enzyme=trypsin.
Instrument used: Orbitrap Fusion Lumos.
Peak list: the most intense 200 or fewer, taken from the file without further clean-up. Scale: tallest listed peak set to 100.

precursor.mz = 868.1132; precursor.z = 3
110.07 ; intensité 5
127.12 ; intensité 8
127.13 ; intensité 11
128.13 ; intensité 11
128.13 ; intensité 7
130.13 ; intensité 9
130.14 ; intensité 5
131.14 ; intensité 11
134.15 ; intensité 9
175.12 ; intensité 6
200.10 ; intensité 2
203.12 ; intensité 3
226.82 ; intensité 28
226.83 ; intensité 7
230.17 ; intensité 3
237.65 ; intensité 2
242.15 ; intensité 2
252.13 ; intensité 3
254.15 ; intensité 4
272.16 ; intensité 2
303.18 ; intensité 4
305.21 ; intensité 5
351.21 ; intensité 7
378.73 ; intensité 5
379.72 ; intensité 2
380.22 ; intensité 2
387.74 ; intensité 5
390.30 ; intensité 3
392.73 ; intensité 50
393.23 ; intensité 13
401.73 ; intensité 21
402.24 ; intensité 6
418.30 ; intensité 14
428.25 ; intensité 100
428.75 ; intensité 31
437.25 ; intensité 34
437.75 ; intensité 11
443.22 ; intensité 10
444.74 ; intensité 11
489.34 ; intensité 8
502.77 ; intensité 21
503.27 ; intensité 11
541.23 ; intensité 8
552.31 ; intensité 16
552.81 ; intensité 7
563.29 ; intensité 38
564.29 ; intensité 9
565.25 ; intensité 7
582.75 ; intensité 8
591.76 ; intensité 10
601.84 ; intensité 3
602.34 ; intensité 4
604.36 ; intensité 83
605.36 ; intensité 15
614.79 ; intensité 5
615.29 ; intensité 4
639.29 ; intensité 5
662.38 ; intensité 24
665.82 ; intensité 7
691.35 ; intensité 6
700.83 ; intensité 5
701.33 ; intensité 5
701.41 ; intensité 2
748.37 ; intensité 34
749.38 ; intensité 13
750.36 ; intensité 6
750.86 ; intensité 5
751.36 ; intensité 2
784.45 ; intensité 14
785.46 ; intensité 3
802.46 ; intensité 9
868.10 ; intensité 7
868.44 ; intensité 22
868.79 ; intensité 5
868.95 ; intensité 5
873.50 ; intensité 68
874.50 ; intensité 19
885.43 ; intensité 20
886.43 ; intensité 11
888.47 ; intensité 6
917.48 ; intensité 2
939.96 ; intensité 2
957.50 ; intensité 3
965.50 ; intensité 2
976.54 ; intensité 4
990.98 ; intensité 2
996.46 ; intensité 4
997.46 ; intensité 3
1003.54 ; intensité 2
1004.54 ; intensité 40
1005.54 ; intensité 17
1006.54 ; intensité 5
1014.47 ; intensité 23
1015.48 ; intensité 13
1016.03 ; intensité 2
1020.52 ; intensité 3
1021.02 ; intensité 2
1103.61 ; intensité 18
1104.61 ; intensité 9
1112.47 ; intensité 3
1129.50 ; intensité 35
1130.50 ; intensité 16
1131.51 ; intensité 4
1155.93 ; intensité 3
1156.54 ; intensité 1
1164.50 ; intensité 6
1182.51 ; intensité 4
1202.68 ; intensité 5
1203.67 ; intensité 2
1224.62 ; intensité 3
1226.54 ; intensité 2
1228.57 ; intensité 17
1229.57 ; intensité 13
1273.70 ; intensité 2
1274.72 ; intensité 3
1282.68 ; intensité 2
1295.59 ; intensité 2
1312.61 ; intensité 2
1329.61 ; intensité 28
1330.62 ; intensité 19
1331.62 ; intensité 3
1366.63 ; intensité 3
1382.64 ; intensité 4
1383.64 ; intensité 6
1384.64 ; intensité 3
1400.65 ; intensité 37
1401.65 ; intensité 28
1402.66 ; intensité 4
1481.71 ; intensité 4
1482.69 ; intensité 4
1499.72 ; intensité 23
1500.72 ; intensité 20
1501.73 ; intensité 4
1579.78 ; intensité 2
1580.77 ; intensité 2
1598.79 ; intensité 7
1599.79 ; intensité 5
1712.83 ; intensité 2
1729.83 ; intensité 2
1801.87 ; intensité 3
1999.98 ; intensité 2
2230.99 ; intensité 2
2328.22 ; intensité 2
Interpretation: [TMTpro]-LADPTAMVVATVDEHGQPYQR
Reliability: secure
Competing matches: n/a
PTMs: a TMTpro tag on the N-terminus | Formula: C107[13C]7H181N29[15N]2O36S | Backbone bonds with an ion: 19 of 20 | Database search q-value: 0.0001 | Order not shown by the fragments: P18-Y19
Fragment assignments: 175.12 -> y1 +R; 303.18 -> y2 +Q; 563.29 -> y4 +PY; 691.35 -> y5 +Q; 748.37 -> y6 +G; 885.43 -> y7 +H; 443.22 -> y7(2+); 1014.47 -> y8 +E; 1129.50 -> y9 +D; 565.25 -> y9(2+); 1228.57 -> y10 +V; 614.79 -> y10(2+); 1329.61 -> y11 +T; 1400.65 -> y12 +A; 700.83 -> y12(2+); 1499.72 -> y13 +V; 750.36 -> y13(2+); 1598.79 -> y14 +V; 1729.83 -> y15 +M; 418.30 -> b1 +[TMTpro]-L; 489.34 -> b2 +A; 604.36 -> b3 +D; 701.41 -> b4 +P; 802.46 -> b5 +T; 873.50 -> b6 +A; 1004.54 -> b7 +M; 1103.61 -> b8 +V; 1202.68 -> b9 +V; 1273.70 -> b10 +A; 1020.52 -> b17(2+); 996.46 -> y8-H2O; 1112.47 -> y9-NH3; 1382.64 -> y12-H2O; 1481.71 -> y13-H2O; 1482.69 -> y13-NH3; 1580.77 -> y14-H2O; 990.98 -> y18-H2O(2+); 784.45 -> b5-H2O; 390.30 -> a1; 976.54 -> a7; 254.15 -> internal VAT-H2O; 272.16 -> internal VAT; 110.07 -> Imm-H; 305.21 -> cleaved tag; 127.12 -> tag reporter; 127.13 -> tag reporter; 128.13 -> tag reporter; 128.13 -> tag reporter; 130.13 -> tag reporter; 130.14 -> tag reporter; 131.14 -> tag reporter; 134.15 -> tag reporter; 564.29 -> y4+i; 605.36 -> b3+i; 615.29 -> y10(2+)+i; 701.33 -> y12(2+)+i; 749.38 -> y6+i; 750.86 -> y13(2+)+i; 751.36 -> y13(2+)+2i; 785.46 -> b5-H2O+i; 874.50 -> b6+i; 886.43 -> y7+i; 997.46 -> y8-H2O+i; 1005.54 -> b7+i; 1006.54 -> b7+2i; 1015.48 -> y8+i; 1021.02 -> b17(2+)+i; 1104.61 -> b8+i; 1130.50 -> y9+i; 1131.51 -> y9+2i; 1203.67 -> b9+i; 1229.57 -> y10+i; 1274.72 -> b10+i; 1330.62 -> y11+i; 1331.62 -> y11+2i; 1383.64 -> y12-H2O+i; 1384.64 -> y12-H2O+2i; 1401.65 -> y12+i; 1402.66 -> y12+2i; 1500.72 -> y13+i; 1599.79 -> y14+i